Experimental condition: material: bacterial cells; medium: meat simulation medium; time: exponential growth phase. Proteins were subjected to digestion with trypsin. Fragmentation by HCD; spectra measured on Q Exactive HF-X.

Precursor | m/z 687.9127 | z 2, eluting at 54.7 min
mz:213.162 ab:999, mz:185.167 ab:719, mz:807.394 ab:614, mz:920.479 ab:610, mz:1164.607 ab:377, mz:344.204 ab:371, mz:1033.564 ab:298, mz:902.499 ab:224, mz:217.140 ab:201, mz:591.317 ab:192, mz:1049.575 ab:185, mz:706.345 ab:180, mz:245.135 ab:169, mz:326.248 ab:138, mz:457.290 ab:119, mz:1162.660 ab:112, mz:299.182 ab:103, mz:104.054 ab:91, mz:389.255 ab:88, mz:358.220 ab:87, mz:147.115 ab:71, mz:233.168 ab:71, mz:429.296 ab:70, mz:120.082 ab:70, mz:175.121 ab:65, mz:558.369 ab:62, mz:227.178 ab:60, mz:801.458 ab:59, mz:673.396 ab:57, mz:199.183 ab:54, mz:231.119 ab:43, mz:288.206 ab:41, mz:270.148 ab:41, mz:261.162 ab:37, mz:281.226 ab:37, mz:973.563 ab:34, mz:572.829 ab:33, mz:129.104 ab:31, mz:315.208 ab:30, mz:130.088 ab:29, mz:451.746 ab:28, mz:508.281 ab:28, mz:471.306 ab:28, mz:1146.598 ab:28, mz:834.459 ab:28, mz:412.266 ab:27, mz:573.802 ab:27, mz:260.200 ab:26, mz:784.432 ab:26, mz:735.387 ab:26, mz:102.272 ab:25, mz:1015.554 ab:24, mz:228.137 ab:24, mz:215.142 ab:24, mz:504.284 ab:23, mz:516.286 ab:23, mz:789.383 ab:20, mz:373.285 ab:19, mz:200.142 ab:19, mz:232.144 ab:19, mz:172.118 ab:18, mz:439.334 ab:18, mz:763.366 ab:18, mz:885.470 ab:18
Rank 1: VLLFTQDGQLIK
Chance of being right: 99%
Other contenders: none close
PTMs: none
Molecular formula: C64H107N15O18
Theoretical neutral mass: 1373.7919 Da
Explained intensity: 39%
Bond coverage: 9 of 11
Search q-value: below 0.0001
Order not shown by the fragments: V1-L2, G8-Q9
Fragment assignments: 147.12 [y1+], 260.20 [y2+], 373.29 [y3+], 558.37 [y5+], 673.40 [y6+], 801.46 [y7+], 902.50 [y8+], 1049.58 [y9+], 1162.66 [y10+], 213.16 [b2+], 326.25 [b3+], 129.10 [y1-H2O+], 130.09 [y1-NH3+], 784.43 [y7-NH3+], 516.29 [y9-H2O++], 572.83 [y10-H2O++], 185.17 [a2+], 120.08 [immonium F]
Probable co-eluting peptide: LVMLLTDSDTIR [z=2] - 175.12 [y1+], 288.21 [y2+], 344.20 [b3+], 389.26 [y3+], 457.29 [b4+], 504.28 [y4+], 591.32 [y5+], 706.35 [y6+], 807.39 [y7+], 920.48 [y8+], 1033.56 [y9+], 1164.61 [y10+]